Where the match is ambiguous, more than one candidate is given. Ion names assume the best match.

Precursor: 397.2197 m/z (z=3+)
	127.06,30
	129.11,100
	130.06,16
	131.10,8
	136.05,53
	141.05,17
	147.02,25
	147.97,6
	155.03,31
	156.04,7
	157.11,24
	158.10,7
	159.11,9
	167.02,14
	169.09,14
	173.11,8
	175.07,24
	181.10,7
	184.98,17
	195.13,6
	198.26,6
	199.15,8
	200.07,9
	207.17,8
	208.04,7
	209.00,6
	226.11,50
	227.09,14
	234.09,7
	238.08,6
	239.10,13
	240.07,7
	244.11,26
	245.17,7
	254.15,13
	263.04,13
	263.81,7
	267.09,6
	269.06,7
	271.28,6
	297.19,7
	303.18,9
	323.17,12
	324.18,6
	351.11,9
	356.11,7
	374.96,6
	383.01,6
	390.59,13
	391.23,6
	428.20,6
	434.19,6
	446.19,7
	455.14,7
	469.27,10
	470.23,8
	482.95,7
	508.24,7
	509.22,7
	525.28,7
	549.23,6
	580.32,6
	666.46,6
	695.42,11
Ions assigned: a2 at 127.06; b2 at 155.03; y1-H2O at 157.11; y1 at 175.07; b3 at 226.11; b6^2 at 254.15; b4 at 323.17; y7^2 at 390.59; y3 at 428.20; y8^2 at 434.19; y9^2 at 482.95; y4 at 525.28
Top hit: GPAPSPSAPPRR (0.99)
Error: +0.8 ppm
Intensity explained: 27%
Cleavages seen: 8 of 11
From protein: Dishevelled-binding antagonist of beta-catenin 3 (Dact3, M0R4J7)
Neutral mass: 1188.637 Da

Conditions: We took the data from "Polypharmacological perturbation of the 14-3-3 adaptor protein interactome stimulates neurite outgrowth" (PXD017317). The sample material stems from Rattus norvegicus. Sample conditions: material: cortical neuron lysate; time: 7 days in vitro; extract: GST-14-3-3 epsilon pull-down. For digestion, trypsin was used. The instrument in this experiment was Orbitrap Fusion. Expect fragment mass errors of up to 0.5 m/z.